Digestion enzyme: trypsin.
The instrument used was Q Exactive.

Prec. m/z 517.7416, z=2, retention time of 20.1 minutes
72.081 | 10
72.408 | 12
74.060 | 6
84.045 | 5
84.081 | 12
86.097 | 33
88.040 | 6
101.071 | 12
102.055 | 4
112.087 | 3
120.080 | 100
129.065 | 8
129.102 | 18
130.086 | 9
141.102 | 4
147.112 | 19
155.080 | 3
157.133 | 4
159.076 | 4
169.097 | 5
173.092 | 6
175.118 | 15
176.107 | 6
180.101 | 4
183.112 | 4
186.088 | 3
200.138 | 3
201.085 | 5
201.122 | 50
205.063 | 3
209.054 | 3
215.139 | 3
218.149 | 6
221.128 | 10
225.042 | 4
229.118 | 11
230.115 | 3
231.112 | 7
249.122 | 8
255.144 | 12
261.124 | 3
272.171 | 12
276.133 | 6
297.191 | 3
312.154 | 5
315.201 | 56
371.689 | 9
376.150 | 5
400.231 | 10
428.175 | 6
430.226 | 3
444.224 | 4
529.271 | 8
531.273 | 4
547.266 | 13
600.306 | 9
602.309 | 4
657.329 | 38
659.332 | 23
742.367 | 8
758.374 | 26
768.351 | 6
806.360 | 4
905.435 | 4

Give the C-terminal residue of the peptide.
Lysine [K].

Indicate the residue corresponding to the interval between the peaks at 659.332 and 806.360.
A residue mass of 147.035, that of methionine (M) with oxidation, matches the observed gap of 147.028.

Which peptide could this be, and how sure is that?
  DLM[Oxidation]GATDPAK, probability 99%

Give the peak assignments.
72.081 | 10 ?
72.408 | 12 ?
74.060 | 6 Imm-T
84.045 | 5 ?
84.081 | 12 Imm-K-NH3
86.097 | 33 Imm-L/I
88.040 | 6 a1
101.071 | 12 ?
102.055 | 4 ?
112.087 | 3 ?
120.080 | 100 ?
129.065 | 8 ?
129.102 | 18 y1-H2O
130.086 | 9 y1-NH3
141.102 | 4 ?
147.112 | 19 y1
155.080 | 3 ?
157.133 | 4 ?
159.076 | 4 ?
169.097 | 5 ?
173.092 | 6 ?
175.118 | 15 ?
176.107 | 6 ?
180.101 | 4 ?
183.112 | 4 ?
186.088 | 3 ?
200.138 | 3 y2-H2O
201.085 | 5 ?
201.122 | 50 a2
205.063 | 3 ?
209.054 | 3 ?
215.139 | 3 ?
218.149 | 6 y2
221.128 | 10 ?
225.042 | 4 ?
229.118 | 11 b2
230.115 | 3 ?
231.112 | 7 ?
249.122 | 8 ?
255.144 | 12 ?
261.124 | 3 ?
272.171 | 12 ?
276.133 | 6 ?
297.191 | 3 y3-H2O
312.154 | 5 b3-CH4SO
315.201 | 56 y3
371.689 | 9 ?
376.150 | 5 b3
400.231 | 10 ?
428.175 | 6 ?
430.226 | 3 y4
444.224 | 4 ?
529.271 | 8 ?
531.273 | 4 y5
547.266 | 13 ?
600.306 | 9 ?
602.309 | 4 y6
657.329 | 38 ?
659.332 | 23 y7
742.367 | 8 y8-CH4SO
758.374 | 26 ?
768.351 | 6 ?
806.360 | 4 y8
905.435 | 4 ?
Probably mixed in: GAFTGAEQPR (2+), giving b2 129.07 | y1 175.12 | y2 272.17 | b3 276.13 | y4 529.27 | y5 600.31 | y6 657.33 | y7 758.37